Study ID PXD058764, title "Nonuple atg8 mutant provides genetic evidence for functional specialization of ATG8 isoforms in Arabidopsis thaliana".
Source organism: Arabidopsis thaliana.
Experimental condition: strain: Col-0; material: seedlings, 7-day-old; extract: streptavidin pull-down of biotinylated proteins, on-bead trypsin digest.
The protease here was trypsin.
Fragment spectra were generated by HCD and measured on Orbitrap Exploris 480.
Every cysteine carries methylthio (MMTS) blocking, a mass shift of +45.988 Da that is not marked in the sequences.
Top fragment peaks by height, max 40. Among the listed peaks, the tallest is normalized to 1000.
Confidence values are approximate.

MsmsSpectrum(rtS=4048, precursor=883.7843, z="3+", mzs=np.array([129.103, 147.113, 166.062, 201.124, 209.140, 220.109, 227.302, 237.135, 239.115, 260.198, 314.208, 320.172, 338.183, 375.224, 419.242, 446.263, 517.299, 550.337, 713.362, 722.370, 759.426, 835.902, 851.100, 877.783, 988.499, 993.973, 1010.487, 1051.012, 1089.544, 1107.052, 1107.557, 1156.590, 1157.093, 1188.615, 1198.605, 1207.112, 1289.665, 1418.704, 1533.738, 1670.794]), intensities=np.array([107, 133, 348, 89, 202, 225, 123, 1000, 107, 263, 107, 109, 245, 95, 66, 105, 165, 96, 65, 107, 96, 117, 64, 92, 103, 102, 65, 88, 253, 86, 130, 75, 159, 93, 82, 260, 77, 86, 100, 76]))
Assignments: y1 = 147.11, y2 = 260.20, y3 = 375.22, y4 = 446.26, y5 = 517.30, y7 = 759.43, y9 = 988.50, y10 = 1089.54, y11 = 1188.62, y12 = 1289.67, y13 = 1418.70, y14 = 1533.74, y15 = 1670.79, y15^2+ = 835.90, y18^2+ = 993.97, y20^2+ = 1107.05, y21^2+ = 1156.59, y22^2+ = 1207.11, b2 = 237.14, b3 = 338.18, b5 = 550.34, b18^2+ = 1010.49, y1-H2O = 129.10, y22-NH3^2+ = 1198.61, b3-H2O = 320.17, b4-H2O = 419.24, b13-H2O^2+ = 722.37, a2 = 209.14, parent-H2O^3+ = 877.78, internal-TV = 201.12, internal-HT = 239.12, internal-TVL = 314.21, y20^2+ M+1 = 1107.56, y21^2+ M+1 = 1157.09
Possible peptides:
- VHTVLISTQHDETVTNDEIAADLK [almost certain]
PTMs: none
Explained intensity: 85%
Observed mass: 2648.331 Da